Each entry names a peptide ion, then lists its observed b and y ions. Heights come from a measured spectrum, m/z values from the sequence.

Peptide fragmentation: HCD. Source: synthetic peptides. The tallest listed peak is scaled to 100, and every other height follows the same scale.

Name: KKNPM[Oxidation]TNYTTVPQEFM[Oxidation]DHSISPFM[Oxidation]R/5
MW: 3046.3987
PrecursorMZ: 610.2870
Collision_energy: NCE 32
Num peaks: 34
129.102 93 b2++
175.119 56 y1
257.197 7 b2
283.641 5 y4++
327.157 6 y5++
371.240 12 b3
415.713 18 b7++
427.215 2 y7++
469.223 5 y3
495.745 6 y8++
497.245 25 b8++
507.257 6 b13+++
547.769 26 b9++
552.910 3 y13+++
553.258 13 y9++
566.276 46 y4
585.261 100 y14+++
598.292 62 b10++
599.294 21 b15+++
615.328 8 b5
626.776 6 y10++
647.827 21 b11++
653.308 46 y5
696.353 3 b12++
700.310 29 y11++
716.376 8 b6
764.832 27 y12++
766.392 21 y6
828.861 22 y13++
830.419 10 b7
853.424 18 y7
877.387 47 y14++
990.483 8 y8
993.482 4 b8

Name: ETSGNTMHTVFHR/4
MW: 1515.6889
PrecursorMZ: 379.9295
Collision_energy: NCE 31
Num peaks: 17
156.593 9 y2++
175.119 87 y1
230.127 9 y3++
312.178 65 y2
330.185 7 y5++
343.508 3 y8+++
398.714 75 y6++
459.246 84 y3
464.235 24 y7++
514.758 28 y8++
558.315 48 y4
571.780 21 y9++
600.291 28 y10++
643.807 4 y11++
659.362 100 y5
796.421 53 y6
927.462 12 y7

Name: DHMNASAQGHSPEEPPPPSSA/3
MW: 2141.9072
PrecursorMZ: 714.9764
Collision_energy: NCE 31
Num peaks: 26
177.087 10 y2
253.093 23 b2
361.172 19 y4
364.145 2 b7++
384.134 8 b3
428.174 1 b8++
458.225 37 y5
525.215 3 b10++
555.277 12 y6
568.731 6 b11++
569.214 8 b5
617.257 2 b12++
652.330 17 y7
656.246 3 b6
681.778 21 b13++
727.283 2 b7
746.299 100 b14++
794.826 36 b15++
843.352 10 b16++
855.341 3 b8
891.879 4 b17++
912.363 2 b9
1049.422 5 b10
1136.454 7 b11
1362.549 1 b13
1491.592 4 b14

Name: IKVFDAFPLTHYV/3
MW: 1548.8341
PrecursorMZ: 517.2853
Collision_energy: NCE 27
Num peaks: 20
118.086 1 y1
242.186 3 b2
281.150 3 y2
337.697 4 b6++
341.255 1 b3
365.200 100 y6++
411.231 4 b7++
418.208 10 y3
438.734 6 y7++
459.758 1 b8++
488.323 2 b4
519.256 14 y4
603.350 5 b5
632.340 13 y5
674.387 54 b6
718.882 1 y12++
729.393 94 y6
821.456 20 b7
876.461 1 y7
1062.526 1 y9

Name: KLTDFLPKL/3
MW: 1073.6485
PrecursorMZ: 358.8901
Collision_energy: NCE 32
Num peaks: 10
132.102 2 y1
179.128 7 y3++
242.186 16 b2
260.197 57 y2
343.234 16 b3
357.250 100 y3
458.261 42 b4
470.334 4 y4
472.284 2 b8++
605.329 34 b5

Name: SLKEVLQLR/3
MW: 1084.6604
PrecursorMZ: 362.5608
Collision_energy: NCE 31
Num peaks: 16
144.605 1 y2++
175.119 38 y1
201.123 9 b2
208.634 1 y3++
229.634 1 b4++
288.203 44 y2
329.218 20 b3
416.262 100 y3
443.279 7 y7++
458.261 37 b4
499.821 1 y8++
529.346 32 y4
557.329 41 b5
628.414 13 y5
670.413 3 b6
757.457 17 y6

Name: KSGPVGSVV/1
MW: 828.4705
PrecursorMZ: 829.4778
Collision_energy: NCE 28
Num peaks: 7
469.277 53 b5
526.298 21 b6
557.329 36 y6
613.330 40 b7
614.351 60 y7
701.383 19 y8
712.399 100 b8

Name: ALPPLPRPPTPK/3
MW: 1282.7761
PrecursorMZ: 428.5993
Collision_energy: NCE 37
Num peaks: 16
147.113 8 y1
185.128 14 b2
244.166 26 y2
282.181 1 b3
345.213 1 y3
379.234 1 b4
396.740 14 y7++
442.266 1 y4
453.282 3 y8++
501.808 12 y9++
539.319 16 y5
550.335 11 y10++
695.420 2 y6
792.473 100 y7
905.557 15 y8
1002.609 37 y9

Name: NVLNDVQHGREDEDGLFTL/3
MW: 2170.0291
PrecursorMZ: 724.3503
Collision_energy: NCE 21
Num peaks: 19
132.102 16 y1
214.119 14 b2
233.150 52 y2
327.203 2 b3
380.218 6 y3
550.324 1 y5
556.273 1 b5
655.341 1 b6
689.329 1 b12++
753.850 1 b13++
808.389 1 y14++
811.364 4 b14++
839.874 9 b15++
865.903 1 y15++
896.416 68 b16++
922.924 6 y16++
969.951 100 b17++
979.466 35 y17++
1020.474 29 b18++

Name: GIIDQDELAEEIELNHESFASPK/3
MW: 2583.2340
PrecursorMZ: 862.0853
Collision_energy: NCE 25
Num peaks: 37
147.113 2 y1
171.113 43 b2
244.166 21 y2
284.197 28 b3
331.198 10 y3
399.224 15 b4
402.235 2 y4
508.743 1 y9++
527.282 5 b5
549.303 2 y5
565.285 3 y10++
629.807 5 y11++
636.335 5 y6
642.309 5 b6
686.349 7 y12++
750.870 8 y13++
765.378 5 y7
771.352 4 b7
815.391 22 y14++
850.910 49 y15++
884.436 2 b8
902.437 7 y8
907.452 31 y16++
971.973 23 y17++
1016.480 8 y9
1029.487 53 y18++
1084.516 4 b10
1093.516 29 y19++
1129.564 7 y10
1151.030 100 y20++
1207.572 31 y21++
1213.558 2 b11
1258.606 8 y11
1371.690 4 y12
1500.733 3 y13
1629.776 3 y14
1700.813 2 y15